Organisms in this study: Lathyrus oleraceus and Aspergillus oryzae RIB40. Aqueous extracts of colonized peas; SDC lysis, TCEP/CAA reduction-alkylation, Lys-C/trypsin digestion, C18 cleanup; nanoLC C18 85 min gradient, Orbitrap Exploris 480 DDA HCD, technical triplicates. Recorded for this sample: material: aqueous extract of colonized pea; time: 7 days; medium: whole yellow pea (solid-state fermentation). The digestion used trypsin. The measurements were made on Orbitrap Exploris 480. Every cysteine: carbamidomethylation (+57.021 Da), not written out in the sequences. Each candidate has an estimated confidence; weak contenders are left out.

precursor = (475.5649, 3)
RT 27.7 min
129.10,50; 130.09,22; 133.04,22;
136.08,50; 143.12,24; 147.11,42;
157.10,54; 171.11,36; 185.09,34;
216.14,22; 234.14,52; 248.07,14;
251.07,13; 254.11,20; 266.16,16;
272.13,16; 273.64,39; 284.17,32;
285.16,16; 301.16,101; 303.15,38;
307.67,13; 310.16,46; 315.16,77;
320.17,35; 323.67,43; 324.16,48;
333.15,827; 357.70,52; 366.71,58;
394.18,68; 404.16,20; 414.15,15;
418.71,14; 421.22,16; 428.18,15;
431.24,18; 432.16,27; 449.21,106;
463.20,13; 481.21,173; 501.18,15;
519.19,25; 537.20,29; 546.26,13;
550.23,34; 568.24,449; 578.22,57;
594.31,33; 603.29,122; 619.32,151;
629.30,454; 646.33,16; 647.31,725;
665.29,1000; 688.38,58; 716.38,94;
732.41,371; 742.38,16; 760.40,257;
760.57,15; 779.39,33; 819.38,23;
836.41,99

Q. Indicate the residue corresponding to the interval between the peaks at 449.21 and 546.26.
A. The spacing of 97.05 matches proline (P), whose residue mass is 97.05.

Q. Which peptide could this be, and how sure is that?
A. YREPTIPSSCSK (confident)

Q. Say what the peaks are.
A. {"y6": 665.29, "y6(2+)": 333.15, "b5": 647.31, "b5-H2O": 629.30, "y5": 568.24, "a6": 732.41, "b6": 760.40, "y4": 481.21, "a5": 619.32, "b3": 449.21, "b5-H2O(2+)": 315.16, "y3": 394.18, "int(PS-CO)": 157.10, "y2": 234.14, "Imm-Y": 136.08, "y1-H2O": 129.10, "b5(2+)": 324.16, "y1": 147.11, "b4(2+)": 273.64, "b2-NH3": 303.15, "b2": 320.17, "int(PS)": 185.09, "y5-H2O": 550.23, "int(PSSCS)": 519.19, "Imm-C(cam)": 133.04, "y1-NH3": 130.09, "y2-H2O": 216.14, "int(PSS-H2O)": 254.11, "b6-H2O": 742.38, "a3": 421.22, "int(PSS)": 272.13, "int(SC)": 248.07, "y4-H2O": 463.20, "b4": 546.26}

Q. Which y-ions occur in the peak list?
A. y1, y2, y3, y4, y5 and y6.